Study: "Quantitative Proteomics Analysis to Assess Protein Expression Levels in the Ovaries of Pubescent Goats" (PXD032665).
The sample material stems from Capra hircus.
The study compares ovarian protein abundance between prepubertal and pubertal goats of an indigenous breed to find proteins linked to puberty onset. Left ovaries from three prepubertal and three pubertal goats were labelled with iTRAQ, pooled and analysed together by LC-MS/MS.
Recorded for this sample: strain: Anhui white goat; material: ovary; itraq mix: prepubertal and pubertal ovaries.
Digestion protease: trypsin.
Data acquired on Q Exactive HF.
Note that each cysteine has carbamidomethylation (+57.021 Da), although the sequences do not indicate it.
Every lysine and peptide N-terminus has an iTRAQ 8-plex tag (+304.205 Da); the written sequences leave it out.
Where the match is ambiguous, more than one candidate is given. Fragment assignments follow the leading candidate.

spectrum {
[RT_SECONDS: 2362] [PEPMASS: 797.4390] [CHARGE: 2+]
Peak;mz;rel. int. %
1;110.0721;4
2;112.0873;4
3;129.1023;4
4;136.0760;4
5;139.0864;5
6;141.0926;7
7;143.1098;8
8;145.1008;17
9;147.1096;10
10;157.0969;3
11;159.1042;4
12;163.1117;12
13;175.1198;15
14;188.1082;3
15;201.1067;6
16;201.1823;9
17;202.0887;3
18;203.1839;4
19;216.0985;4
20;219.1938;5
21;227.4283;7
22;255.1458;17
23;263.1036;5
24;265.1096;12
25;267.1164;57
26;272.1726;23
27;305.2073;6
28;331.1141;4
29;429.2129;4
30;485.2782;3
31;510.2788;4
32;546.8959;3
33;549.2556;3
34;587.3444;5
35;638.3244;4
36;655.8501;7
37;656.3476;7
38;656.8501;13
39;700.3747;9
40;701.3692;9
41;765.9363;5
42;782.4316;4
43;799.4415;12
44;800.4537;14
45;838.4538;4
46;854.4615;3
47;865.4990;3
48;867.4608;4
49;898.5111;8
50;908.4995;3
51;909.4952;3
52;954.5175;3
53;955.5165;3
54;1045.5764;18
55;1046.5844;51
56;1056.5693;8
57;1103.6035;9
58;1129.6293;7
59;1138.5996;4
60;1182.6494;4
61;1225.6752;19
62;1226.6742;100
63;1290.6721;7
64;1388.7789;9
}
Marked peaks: y1 +R = 175.12; y2 +P = 272.17; y4 +NV = 485.28; y6 +NT = 700.37; y7 +V = 799.44; y8 +V = 898.51; y9 +F = 1045.58; y2-NH3 = 255.15; Imm-R-NH3 = 112.09
First choice: PM[+15.9949]FVVNTNVPR, firm
PTMs: oxidation on M2 | Elemental formula: C64[13C]7H116N19[15N]O19S | Intensity explained: 17% | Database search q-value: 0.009 | Organism: Capra hircus | Precursor neutral mass: 1592.863 Da